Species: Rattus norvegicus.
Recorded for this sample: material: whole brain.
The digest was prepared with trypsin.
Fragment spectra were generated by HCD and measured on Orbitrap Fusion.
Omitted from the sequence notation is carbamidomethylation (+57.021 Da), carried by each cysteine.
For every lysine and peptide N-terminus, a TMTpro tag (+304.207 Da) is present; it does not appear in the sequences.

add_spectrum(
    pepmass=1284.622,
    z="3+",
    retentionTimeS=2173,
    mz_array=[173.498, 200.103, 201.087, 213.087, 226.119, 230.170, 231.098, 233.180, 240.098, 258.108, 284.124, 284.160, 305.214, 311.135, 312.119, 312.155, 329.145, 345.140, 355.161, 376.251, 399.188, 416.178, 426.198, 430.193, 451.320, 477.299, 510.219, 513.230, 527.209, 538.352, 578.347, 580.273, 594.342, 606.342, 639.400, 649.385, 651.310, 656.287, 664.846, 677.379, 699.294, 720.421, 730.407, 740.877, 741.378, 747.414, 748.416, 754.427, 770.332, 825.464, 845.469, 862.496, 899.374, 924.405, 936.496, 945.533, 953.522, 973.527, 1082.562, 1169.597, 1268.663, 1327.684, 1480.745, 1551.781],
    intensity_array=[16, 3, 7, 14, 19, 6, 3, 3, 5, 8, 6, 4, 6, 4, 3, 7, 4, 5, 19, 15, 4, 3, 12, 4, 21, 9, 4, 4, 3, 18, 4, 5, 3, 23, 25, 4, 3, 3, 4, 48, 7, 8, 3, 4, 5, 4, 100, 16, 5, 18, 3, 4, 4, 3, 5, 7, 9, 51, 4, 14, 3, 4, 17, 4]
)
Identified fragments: 451.320: y(1) +K, 538.352: y(2) +S, 639.400: y(3) +T, 754.427: y(4) +D, 825.464: y(5) +A, 953.522: y(6) +Q, 1082.562: y(7) +E, 1169.597: y(8) +S, 1268.663: y(9) +V, 1480.745: y(11) +PD, 740.877: y(11)++, 1551.781: y(12) +A, 376.251: b(1) +A, 477.299: b(2) +T, 606.342: b(3) +E, 677.379: b(4) +A, 748.416: b(5) +A, 845.469: b(6) +P, 973.527: b(7) +Q, 1327.684: b(10) +PQE, 936.496: y(6)-NH3, 730.407: b(5)-H2O, 578.347: a(3), 649.385: a(4), 720.421: a(5), 945.533: a(7), 200.103: int. QA, 201.087: int. EA, 213.087: int. PD, 226.119: int. PQ, 231.098: int. TE, 240.098: int. QE-H2O, 258.108: int. QE, 284.124: int. APD, 311.135: int. QEA-H2O, 312.155: int. PDV, 329.145: int. QEA, 345.140: int. SEQ, 355.161: int. PQE, 399.188: int. PDVS, 416.178: int. QEAS, 426.198: int. PQEA, 430.193: int. ATEQ, 513.230: int. PQEAS, 580.273: int. PQPQE, 651.310: int. PQPQEA, 656.287: int. PDVSEQ, 305.214: whole tag, 741.378: y(11)++ 13C
Peptide call: ATEAAPQPQEASGEAEATEQAPDVSEQADTSK
How sure: firm, 99%
Modifications: only the fixed ones
Formula: C147[13C]14H257N39[15N]4O65
Calculated mass: 3850.8478 Da
Matched intensity: 89%
Bonds covered: 19 of 31
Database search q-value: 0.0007
From protein: Cell cycle and apoptosis regulator 2 (Ccar2, F1LM55)
Measured neutral mass: 3850.844 Da
Stretches of unproven order: P8-E10, A11-Q20, P22-D23